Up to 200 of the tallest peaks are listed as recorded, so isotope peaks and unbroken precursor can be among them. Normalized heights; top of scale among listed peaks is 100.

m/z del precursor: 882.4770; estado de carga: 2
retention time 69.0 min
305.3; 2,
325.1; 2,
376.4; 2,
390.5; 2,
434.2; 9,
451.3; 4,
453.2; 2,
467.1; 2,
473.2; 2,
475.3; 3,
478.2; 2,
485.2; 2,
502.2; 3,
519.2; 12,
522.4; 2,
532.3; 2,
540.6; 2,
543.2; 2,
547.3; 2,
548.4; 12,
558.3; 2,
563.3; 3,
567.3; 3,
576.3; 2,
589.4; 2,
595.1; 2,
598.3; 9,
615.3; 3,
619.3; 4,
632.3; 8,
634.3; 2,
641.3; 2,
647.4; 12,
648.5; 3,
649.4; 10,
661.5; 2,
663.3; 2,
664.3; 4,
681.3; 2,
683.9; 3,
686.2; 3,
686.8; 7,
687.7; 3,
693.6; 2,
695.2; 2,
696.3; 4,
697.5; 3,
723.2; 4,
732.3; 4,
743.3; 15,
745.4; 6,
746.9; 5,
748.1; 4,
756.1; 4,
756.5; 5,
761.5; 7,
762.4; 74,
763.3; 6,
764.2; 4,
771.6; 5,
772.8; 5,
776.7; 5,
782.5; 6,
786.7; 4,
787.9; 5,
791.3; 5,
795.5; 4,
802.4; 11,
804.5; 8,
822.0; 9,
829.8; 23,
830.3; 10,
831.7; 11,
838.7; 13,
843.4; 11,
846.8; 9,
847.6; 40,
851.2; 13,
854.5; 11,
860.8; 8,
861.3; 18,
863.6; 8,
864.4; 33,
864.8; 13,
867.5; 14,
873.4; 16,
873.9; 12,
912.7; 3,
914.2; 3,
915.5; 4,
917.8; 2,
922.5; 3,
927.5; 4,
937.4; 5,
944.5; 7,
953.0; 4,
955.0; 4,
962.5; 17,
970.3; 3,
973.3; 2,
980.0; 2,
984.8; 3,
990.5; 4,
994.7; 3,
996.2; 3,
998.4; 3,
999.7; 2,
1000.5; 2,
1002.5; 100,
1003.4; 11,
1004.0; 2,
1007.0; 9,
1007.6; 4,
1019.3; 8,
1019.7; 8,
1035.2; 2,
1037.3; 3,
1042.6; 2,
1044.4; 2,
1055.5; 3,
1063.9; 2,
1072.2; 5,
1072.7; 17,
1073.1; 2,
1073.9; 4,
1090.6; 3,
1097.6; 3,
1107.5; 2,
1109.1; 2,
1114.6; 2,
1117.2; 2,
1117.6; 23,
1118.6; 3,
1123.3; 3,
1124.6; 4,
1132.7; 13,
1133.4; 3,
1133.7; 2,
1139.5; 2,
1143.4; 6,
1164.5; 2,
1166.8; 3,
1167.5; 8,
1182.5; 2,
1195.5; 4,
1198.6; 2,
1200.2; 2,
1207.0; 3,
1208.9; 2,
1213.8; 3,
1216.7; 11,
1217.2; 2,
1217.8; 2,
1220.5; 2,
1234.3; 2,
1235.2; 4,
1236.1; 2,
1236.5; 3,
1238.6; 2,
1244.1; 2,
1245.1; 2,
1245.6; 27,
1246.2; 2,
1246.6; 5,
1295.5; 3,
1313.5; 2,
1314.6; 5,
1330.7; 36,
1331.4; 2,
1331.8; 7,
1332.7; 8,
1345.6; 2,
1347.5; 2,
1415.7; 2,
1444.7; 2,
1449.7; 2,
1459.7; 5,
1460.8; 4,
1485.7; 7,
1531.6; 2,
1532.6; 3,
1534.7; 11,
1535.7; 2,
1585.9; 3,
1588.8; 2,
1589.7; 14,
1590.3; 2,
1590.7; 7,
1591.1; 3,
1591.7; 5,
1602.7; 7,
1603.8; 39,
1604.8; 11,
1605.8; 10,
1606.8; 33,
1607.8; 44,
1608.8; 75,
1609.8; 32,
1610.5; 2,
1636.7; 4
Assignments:
b1+: 434.2
y4+: 519.2
b2+: 548.4
y5-NH3+: 615.3
a3+: 619.3
y5+: 632.3
b3+: 647.4
b3+ isotope: 648.5
b4+: 762.4
b4+ isotope: 763.3
y7+: 802.4
precursor-H2O++: 873.4
y8+: 915.5
b6-H2O+: 944.5
b6+: 962.5
y9+: 1002.5
y9+ isotope: 1003.4
b8-H2O+: 1114.6
y10+: 1117.6
y10+ isotope: 1118.6
b8+: 1132.7
y11-H2O+: 1198.6
y11+: 1216.7
b9+: 1245.6
y12+: 1330.7
b10+: 1332.7
b12+: 1589.7
First choice: (tmtpro)-ENVDSLGLISQER (0.99)
Modified residues: a TMTpro tag on the N-terminus
Chemical formula: C68[13C]7H127N19[15N]2O27
Monoisotopic mass: 1762.9386 Da
Mass error: +0.5 ppm
Backbone bonds with an ion: 10 of 12
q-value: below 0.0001
Protein: Acetyl-CoA acetyltransferase (KY5_2400c, A0A291Q790)
Position in protein: 164-176
Protein's organism: Streptomyces formicae
Order not shown by the fragments: G7-L8, Q11-E12

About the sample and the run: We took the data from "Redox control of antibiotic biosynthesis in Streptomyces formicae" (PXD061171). Organism: Streptomyces formicae. Recorded for this sample: material: whole-cell biomass; medium: SFM agar; time: 5 days growth. Protease: trypsin. How were the spectra acquired? On Orbitrap Eclipse, using CID. MS2 resolution: low (0.5 m/z tolerance).